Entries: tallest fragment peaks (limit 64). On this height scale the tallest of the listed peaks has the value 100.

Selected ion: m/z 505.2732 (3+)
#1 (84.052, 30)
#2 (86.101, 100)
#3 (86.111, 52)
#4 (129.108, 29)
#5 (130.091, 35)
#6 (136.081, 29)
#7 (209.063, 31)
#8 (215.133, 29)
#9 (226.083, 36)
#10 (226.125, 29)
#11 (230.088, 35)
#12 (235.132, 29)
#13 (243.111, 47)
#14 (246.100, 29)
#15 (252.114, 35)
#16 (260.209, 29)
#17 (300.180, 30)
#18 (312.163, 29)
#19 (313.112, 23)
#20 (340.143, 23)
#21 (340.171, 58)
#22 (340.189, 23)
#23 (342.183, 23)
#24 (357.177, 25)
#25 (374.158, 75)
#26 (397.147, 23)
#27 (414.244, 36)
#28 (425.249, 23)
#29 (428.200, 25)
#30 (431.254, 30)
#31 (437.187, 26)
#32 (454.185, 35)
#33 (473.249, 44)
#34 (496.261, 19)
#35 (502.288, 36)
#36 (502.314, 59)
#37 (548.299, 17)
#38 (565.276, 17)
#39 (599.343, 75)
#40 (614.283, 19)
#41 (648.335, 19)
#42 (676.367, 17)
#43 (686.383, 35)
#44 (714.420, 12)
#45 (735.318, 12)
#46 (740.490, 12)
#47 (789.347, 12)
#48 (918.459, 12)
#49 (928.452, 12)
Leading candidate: MNQVELLSPAGNLK, 90%
Modified residues: none
Calculated monoisotopic mass: 1512.7970 Da
Backbone bonds with an ion: 6 of 13
Interpreted peaks:
y1-17 130.091
int(AGN) 243.111
b2 246.100
y6^2+ 300.180
int(NQV) 342.183
int(QVE) 357.177
b3 374.158
y4-17 414.244
y4 431.254
y5 502.288
y6 599.343
y7 686.383

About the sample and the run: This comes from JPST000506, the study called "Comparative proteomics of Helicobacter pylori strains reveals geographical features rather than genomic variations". Recorded for this sample: organism: Helicobacter pylori. The proteins underwent trypsin digestion.